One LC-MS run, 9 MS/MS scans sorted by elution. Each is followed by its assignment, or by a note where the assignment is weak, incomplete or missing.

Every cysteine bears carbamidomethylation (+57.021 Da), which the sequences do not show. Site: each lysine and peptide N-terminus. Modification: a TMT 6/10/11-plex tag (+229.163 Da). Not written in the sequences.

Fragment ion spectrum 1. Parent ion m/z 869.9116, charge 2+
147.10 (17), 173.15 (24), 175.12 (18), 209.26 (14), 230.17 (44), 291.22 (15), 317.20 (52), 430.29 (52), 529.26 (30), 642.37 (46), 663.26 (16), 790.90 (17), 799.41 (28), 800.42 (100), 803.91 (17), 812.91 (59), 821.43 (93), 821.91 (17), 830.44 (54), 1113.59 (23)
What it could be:
#1 SLPDSGRTS[+79.9663]PCPR, 50%
#2 SLPDS[+79.9663]GRTSPCPR, 30%
#3 SLPDSGRT[+79.9663]SPCPR, 10%
Same sequence; the site is what is uncertain.
Explained peaks, taking the likeliest candidate:
m/z 175.12: y1+
m/z 230.17: cleaved tag
m/z 317.20: b1+
m/z 430.29: b2+
m/z 529.26: y4+
m/z 642.37: b4+

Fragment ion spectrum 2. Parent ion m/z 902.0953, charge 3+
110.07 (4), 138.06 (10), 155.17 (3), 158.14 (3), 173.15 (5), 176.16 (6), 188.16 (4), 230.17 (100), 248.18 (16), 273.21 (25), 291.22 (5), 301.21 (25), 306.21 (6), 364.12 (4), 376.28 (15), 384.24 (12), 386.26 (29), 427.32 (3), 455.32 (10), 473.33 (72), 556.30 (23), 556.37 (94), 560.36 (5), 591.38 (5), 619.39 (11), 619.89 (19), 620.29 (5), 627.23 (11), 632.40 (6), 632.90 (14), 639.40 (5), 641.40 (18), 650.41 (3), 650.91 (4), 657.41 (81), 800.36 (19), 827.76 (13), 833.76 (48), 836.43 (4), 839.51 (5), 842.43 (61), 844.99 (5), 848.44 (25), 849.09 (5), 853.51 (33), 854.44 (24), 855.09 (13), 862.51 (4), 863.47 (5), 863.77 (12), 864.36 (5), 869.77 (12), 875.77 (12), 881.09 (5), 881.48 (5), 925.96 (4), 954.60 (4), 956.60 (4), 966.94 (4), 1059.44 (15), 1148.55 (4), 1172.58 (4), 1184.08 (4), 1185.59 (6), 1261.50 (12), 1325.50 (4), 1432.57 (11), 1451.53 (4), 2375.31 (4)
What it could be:
#1 AM[+15.9949]GDEDSGDSDTS[+79.9663]PKPSPK, 85%
#2 AM[+15.9949]GDEDSGDSDT[+79.9663]SPKPSPK, 10%
Same sequence; the site is what is uncertain.
Explained peaks, taking the likeliest candidate:
m/z 230.17: cleaved tag
m/z 273.21: a1+
m/z 301.21: b1+
m/z 376.28: y1+
m/z 384.24: b2-CH4SO+
m/z 455.32: y2-H2O+
m/z 473.33: y2+
m/z 556.30: b4-CH4SO+
m/z 556.37: y6++
m/z 560.36: y3+
m/z 620.29: b4+
m/z 639.40: y4-H2O+
m/z 641.40: y8-H3PO4++
m/z 657.41: y4+
m/z 800.36: b6-CH4SO+
m/z 864.36: b6+
m/z 1059.44: b9-CH4SO+
m/z 1261.50: b11-CH4SO+
m/z 1325.50: b11+

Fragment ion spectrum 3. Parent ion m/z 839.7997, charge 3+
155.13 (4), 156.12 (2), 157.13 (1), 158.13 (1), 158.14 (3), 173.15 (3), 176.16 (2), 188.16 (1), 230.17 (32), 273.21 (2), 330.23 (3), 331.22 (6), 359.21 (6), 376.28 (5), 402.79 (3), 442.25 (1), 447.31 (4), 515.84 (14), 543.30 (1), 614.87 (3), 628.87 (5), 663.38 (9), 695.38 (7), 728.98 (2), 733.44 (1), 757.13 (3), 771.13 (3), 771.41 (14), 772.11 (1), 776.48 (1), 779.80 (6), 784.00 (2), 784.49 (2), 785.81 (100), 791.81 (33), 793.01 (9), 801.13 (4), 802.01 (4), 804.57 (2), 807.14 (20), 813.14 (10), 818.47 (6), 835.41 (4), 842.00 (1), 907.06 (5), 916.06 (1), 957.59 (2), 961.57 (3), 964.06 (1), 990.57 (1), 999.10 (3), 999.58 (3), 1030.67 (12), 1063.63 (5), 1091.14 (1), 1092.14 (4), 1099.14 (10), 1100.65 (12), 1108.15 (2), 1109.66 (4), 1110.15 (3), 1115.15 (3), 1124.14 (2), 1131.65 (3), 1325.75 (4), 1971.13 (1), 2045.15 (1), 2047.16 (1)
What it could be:
#1 EM[+15.9949]TLDQKS[+79.9663]PEKAK, 99%
Explained peaks:
m/z 230.17: cleaved tag
m/z 331.22: a1+
m/z 359.21: b1+
m/z 376.28: y1+
m/z 402.79: y3++
m/z 442.25: b2-CH4SO+
m/z 447.31: y2+
m/z 515.84: y5++
m/z 543.30: b3-CH4SO+
m/z 695.38: b8-H3PO4++
m/z 728.98: y7-H3PO4++
m/z 771.41: b5-CH4SO+
m/z 793.01: y8-H3PO4++
m/z 804.57: y3+
m/z 807.14: p-H3PO4+++
m/z 818.47: p-CH4SO+++
m/z 835.41: b5+
m/z 842.00: y8++
m/z 907.06: y10-H3PO4++
m/z 957.59: y11-H3PO4++
m/z 1030.67: y5+

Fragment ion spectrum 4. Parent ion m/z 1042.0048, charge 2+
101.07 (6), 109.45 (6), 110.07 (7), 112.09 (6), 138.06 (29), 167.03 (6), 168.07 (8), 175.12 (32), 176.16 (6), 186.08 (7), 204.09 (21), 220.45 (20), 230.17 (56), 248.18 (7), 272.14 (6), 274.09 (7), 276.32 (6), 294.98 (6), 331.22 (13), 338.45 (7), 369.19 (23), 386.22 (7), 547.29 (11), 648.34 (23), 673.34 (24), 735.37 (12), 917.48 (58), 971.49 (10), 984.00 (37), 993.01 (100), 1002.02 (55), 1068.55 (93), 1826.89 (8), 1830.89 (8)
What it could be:
#1 TSETSIS[+79.9663]PPGSSIGSPNR, 90%
Explained peaks:
m/z 112.09: immonium R-NH3
m/z 175.12: y1+
m/z 230.17: cleaved tag
m/z 272.14: y2-NH3+
m/z 331.22: b1+
m/z 369.19: y3-NH3+
m/z 386.22: y3+
m/z 547.29: b3+
m/z 648.34: b4+
m/z 735.37: b5+
m/z 917.48: b7-H3PO4+
m/z 971.49: y10+
m/z 993.01: p-H3PO4++
m/z 1068.55: y11+

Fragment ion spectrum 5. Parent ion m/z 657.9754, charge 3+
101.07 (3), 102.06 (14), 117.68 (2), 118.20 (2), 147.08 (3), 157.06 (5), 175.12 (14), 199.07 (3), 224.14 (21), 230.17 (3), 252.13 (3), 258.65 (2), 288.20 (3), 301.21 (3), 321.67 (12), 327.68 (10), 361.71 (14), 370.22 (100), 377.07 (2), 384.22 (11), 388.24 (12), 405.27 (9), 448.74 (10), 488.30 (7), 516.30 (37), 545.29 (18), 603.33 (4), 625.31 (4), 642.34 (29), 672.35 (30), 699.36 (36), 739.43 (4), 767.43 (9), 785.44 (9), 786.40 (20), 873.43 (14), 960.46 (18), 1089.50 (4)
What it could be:
#1 ASQSS[+79.9663]LESSSGPPCIR, 95%
Explained peaks:
m/z 101.07: immonium Q
m/z 102.06: immonium E
m/z 175.12: y1+
m/z 230.17: cleaved tag
m/z 252.13: int. GPP
m/z 288.20: y2+
m/z 301.21: b1+
m/z 321.67: y5++
m/z 388.24: b2+
m/z 488.30: a3+
m/z 516.30: b3+
m/z 545.29: y4+
m/z 603.33: b4+
m/z 625.31: p-H3PO4+++
m/z 642.34: y5+
m/z 672.35: b5-H3PO4+
m/z 699.36: y6+
m/z 785.44: b6-H3PO4+
m/z 786.40: y7+
m/z 873.43: y8+
m/z 960.46: y9+
m/z 1089.50: y10+

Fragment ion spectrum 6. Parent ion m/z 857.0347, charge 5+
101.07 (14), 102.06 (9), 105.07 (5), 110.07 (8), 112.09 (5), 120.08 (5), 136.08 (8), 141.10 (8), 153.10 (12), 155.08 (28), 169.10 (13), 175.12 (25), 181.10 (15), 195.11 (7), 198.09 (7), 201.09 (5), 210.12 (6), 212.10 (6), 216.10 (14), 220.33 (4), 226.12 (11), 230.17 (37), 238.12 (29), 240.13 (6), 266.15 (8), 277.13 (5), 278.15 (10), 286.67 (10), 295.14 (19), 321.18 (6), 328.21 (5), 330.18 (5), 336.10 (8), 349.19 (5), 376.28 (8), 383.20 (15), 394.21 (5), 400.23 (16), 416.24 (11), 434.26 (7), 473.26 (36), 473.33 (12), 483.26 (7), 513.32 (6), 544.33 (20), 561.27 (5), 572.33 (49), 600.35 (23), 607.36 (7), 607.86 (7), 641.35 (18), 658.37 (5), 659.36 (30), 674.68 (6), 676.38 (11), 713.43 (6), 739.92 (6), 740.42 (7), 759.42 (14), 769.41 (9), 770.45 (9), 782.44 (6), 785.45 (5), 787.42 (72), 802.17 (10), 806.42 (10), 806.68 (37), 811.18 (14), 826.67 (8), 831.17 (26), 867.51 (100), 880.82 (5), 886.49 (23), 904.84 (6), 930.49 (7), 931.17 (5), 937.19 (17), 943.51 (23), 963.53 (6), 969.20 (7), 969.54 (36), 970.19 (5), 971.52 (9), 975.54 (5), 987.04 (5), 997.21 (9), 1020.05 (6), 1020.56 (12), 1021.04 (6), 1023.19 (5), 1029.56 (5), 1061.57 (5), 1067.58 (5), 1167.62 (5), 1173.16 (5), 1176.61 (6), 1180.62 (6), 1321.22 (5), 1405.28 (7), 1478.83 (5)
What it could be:
#1 GEGVSQVGPGT[+79.9663]PPAPES[+79.9663]PRKPISGVQGNDPGISLPQR, 75%
#2 GEGVSQVGPGT[+79.9663]PPAPESPRKPIS[+79.9663]GVQGNDPGISLPQR, 10%
#3 another sequence or form, 15%
Same sequence; the site is what is uncertain.
Explained peaks, taking the likeliest candidate:
m/z 101.07: immonium Q
m/z 102.06: immonium E
m/z 112.09: immonium R-NH3
m/z 175.12: y1+
m/z 212.10: int. GPG
m/z 230.17: cleaved tag
m/z 266.15: int. PPA
m/z 336.10: int. PGT[+79.9663]
m/z 383.20: y3-NH3+
m/z 400.23: y3+
m/z 416.24: b2+
m/z 434.26: y8++
m/z 473.26: b3+
m/z 483.26: y9-NH3++
m/z 513.32: y4+
m/z 544.33: a4+
m/z 572.33: b4+
m/z 600.35: y5+
m/z 641.35: b5-H2O+
m/z 659.36: b5+
m/z 713.43: y6+
m/z 759.42: a6+
m/z 769.41: b6-H2O+
m/z 770.45: y7+
m/z 782.44: y20+++
m/z 787.42: b6+
m/z 867.51: y8+
m/z 886.49: b7+
m/z 943.51: b8+
m/z 1173.16: y20++
m/z 1180.62: b11-H3PO4+

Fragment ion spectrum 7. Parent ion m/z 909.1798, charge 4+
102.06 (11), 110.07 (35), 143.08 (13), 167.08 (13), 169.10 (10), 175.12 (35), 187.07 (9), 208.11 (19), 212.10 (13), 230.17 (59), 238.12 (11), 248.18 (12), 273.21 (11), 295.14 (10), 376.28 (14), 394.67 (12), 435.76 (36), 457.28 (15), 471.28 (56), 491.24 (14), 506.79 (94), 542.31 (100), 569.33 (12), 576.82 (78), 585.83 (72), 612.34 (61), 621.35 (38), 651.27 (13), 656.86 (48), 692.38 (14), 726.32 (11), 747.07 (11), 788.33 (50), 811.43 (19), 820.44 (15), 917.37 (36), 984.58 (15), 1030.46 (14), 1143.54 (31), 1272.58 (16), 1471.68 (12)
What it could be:
#1 RPAASSAAAASAAASS[+79.9663]PAGGGGEAQELLEHCGVCR, 80%
#2 RPAASSAAAASAAAS[+79.9663]SPAGGGGEAQELLEHCGVCR, 20%
Same sequence; the site is what is uncertain.
Explained peaks, taking the likeliest candidate:
m/z 102.06: immonium E
m/z 110.07: immonium H
m/z 143.08: int. AA
m/z 169.10: int. PA
m/z 175.12: y1+
m/z 187.07: int. GE
m/z 230.17: cleaved tag
m/z 394.67: y6++
m/z 435.76: b7++
m/z 471.28: b8++
m/z 491.24: y4+
m/z 506.79: b9++
m/z 542.31: b10++
m/z 576.82: b11-H2O++
m/z 585.83: b11++
m/z 612.34: b12-H2O++
m/z 621.35: b12++
m/z 651.27: y5+
m/z 656.86: b13++
m/z 692.38: b14++
m/z 788.33: y6+
m/z 917.37: y7+
m/z 1030.46: y8+
m/z 1143.54: y9+
m/z 1272.58: y10+
m/z 1471.68: y12+

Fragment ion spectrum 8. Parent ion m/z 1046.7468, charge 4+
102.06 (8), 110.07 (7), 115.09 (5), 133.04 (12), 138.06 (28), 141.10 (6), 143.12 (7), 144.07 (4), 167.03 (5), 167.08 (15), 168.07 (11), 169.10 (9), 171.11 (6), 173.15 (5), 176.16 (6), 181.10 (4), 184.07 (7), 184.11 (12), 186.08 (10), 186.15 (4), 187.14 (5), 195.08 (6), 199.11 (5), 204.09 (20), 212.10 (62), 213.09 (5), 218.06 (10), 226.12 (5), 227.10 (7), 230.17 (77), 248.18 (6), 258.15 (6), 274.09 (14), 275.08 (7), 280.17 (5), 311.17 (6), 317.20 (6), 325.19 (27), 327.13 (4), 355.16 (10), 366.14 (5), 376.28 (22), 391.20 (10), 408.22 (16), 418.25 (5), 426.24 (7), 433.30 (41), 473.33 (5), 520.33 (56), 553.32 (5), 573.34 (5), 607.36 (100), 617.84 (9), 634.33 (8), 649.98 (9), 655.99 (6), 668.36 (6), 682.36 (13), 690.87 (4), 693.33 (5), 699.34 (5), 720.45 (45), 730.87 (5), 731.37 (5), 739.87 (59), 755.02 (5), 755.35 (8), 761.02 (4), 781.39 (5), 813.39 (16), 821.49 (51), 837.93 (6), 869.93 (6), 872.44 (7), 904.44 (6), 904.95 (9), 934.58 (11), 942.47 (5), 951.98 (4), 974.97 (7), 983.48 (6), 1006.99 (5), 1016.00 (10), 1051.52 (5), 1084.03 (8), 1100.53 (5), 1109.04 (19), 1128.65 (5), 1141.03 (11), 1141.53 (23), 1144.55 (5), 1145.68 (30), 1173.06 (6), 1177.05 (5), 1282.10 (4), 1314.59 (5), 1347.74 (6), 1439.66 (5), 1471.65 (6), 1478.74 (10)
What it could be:
#1 STSENKEEDM[+15.9949]LS[+79.9663]GTEADAGCGLSDPNLTLSSGK, 75%
#2 STSENKEEDM[+15.9949]LSGT[+79.9663]EADAGCGLSDPNLTLSSGK, 20%
Same sequence; the site is what is uncertain.
Explained peaks, taking the likeliest candidate:
m/z 102.06: immonium E
m/z 133.04: immonium C(cam)
m/z 143.12: int. GL-CO
m/z 171.11: int. GL
m/z 184.11: int. PN-CO
m/z 212.10: int. PN
m/z 213.09: int. DP
m/z 218.06: int. GC
m/z 230.17: cleaved tag
m/z 258.15: int. GLS
m/z 275.08: int. GCG
m/z 317.20: b1+
m/z 325.19: int. PNL
m/z 327.13: int. DPN
m/z 376.28: y1+
m/z 418.25: b2+
m/z 426.24: int. PNLT
m/z 433.30: y2+
m/z 520.33: y3+
m/z 553.32: b6++
m/z 573.34: y9++
m/z 607.36: y4+
m/z 617.84: b7++
m/z 634.33: b4+
m/z 682.36: b8++
m/z 720.45: y5+
m/z 730.87: b9-H2O++
m/z 731.37: b9-H2O++ iso1
m/z 739.87: b9++
m/z 813.39: b10++
m/z 821.49: y6+
m/z 869.93: b11++
m/z 904.44: b12-H3PO4++
m/z 904.95: b12-H3PO4++ iso1
m/z 934.58: y7+
m/z 951.98: y17-H2O++
m/z 983.48: b14-H3PO4++
m/z 1128.65: y9-NH3+
m/z 1141.03: b17-H3PO4++
m/z 1141.53: b17-H3PO4++ iso1
m/z 1145.68: y9+
m/z 1347.74: y11+
m/z 1478.74: b9+

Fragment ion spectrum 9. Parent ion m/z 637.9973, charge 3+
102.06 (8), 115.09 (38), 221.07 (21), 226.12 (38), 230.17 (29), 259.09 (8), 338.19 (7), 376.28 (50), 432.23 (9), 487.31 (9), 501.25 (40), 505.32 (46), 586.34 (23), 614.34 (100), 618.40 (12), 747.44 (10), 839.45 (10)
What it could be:
#1 SDS[+79.9663]LPQVEELEK, 98%
Explained peaks:
m/z 102.06: immonium E
m/z 226.12: int. PQ
m/z 230.17: cleaved tag
m/z 259.09: int. EE
m/z 376.28: y1+
m/z 432.23: b2+
m/z 487.31: y2-H2O+
m/z 501.25: b3-H3PO4+
m/z 505.32: y2+
m/z 614.34: b4-H3PO4+
m/z 618.40: y3+
m/z 747.44: y4+
m/z 839.45: b6-H3PO4+

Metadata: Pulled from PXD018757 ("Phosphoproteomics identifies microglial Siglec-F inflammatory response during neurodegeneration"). The sample under study is from Mus musculus. Experimental condition: method: TMT labelled, phosphopeptide enrichment, LC-MS/MS. Digestion of the proteins employed trypsin. Peptides were fragmented with HCD.